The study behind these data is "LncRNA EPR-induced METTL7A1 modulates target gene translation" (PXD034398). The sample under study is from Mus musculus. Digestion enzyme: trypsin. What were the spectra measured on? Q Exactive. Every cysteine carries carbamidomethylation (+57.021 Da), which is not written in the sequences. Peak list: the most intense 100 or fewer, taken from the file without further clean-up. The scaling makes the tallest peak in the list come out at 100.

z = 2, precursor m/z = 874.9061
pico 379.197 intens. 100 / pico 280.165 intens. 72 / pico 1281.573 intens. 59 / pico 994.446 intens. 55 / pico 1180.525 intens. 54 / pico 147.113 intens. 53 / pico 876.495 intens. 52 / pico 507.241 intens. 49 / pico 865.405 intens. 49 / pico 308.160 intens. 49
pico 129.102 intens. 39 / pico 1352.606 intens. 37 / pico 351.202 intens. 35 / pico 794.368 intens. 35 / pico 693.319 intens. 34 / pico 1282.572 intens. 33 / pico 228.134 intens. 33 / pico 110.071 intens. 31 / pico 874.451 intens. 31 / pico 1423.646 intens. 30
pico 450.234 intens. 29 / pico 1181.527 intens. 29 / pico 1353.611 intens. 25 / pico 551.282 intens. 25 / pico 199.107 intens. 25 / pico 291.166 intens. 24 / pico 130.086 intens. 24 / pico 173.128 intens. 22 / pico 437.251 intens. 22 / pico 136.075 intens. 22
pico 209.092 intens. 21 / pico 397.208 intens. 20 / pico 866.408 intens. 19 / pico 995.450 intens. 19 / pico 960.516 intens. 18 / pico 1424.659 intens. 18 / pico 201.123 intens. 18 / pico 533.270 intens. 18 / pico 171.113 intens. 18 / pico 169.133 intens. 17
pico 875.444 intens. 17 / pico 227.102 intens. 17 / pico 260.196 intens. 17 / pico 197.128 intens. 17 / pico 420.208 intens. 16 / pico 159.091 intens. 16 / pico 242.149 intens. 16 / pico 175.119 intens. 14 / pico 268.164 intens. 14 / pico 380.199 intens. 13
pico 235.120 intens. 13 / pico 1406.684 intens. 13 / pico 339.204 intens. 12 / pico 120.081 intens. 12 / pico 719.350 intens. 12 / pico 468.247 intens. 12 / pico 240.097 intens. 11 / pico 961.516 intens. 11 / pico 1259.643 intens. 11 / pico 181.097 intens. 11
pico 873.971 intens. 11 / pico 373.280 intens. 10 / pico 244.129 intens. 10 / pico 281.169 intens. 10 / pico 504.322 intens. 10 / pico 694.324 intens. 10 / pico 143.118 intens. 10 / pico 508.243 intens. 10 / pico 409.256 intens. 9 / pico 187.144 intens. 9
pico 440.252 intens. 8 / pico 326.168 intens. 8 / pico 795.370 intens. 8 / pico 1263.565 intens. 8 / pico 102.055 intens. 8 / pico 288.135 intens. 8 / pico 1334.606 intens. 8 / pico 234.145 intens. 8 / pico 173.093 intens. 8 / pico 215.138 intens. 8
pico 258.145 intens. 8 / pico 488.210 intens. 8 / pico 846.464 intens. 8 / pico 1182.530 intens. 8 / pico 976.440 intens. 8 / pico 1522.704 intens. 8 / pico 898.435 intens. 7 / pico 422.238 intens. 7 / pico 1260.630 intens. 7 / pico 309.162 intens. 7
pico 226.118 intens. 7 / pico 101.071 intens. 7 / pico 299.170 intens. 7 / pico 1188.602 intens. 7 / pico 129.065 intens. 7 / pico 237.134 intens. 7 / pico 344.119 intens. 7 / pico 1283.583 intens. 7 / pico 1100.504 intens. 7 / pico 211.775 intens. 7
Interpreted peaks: 102.055 is a1, 129.102 is y1-H2O, 130.086 is y1-NH3, 143.118 is internal VA-CO, 147.113 is y1, 159.091 is imm. W, 169.133 is internal PV-CO, 171.113 is internal VA, 173.093 is internal AT, 197.128 is internal PV, 199.107 is a2, 209.092 is b2-H2O, 226.118 is internal AAT-H2O, 227.102 is b2, 234.145 is y2, 242.149 is internal VAA, 244.129 is internal AAT, 268.164 is internal PVA, 288.135 is internal TW, 291.166 is y3, 308.160 is b3-H2O, 309.162 is b3-H2O M+1, 326.168 is b3, 339.204 is internal PVAA, 379.197 is b4-H2O, 380.199 is b4-H2O M+1, 397.208 is b4, 420.208 is y4, 440.252 is a5, 450.234 is b5-H2O, 468.247 is b5, 488.210 is internal ATWE, 507.241 is y5, 508.243 is y5 M+1, 551.282 is b6-H2O, 693.319 is y6, 694.324 is y6 M+1, 794.368 is y7, 795.370 is y7 M+1, 865.405 is y8, 866.408 is y8 M+1, 976.440 is y9-H2O, 994.446 is y9, 995.450 is y9 M+1, 1180.525 is y10, 1181.527 is y10 M+1, 1182.530 is y10 M+2, 1263.565 is y11-H2O, 1281.573 is y11, 1282.572 is y11 M+1, 1283.583 is y11 M+2, 1334.606 is y12-H2O, 1352.606 is y12, 1353.611 is y12 M+1, 1423.646 is y13, 1424.659 is y13 M+1, 1522.704 is y14
Proposed sequence: EPVAATWEATWSEGSK
Estimated confidence: high, 99%
Molecular formula: C78H113N19O27; Precursor mass error: -4.4 ppm; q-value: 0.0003; Source protein: LIM domain only 7 (Lmo7, A0AAQ4VMW3); Order taken from the database: E1-P2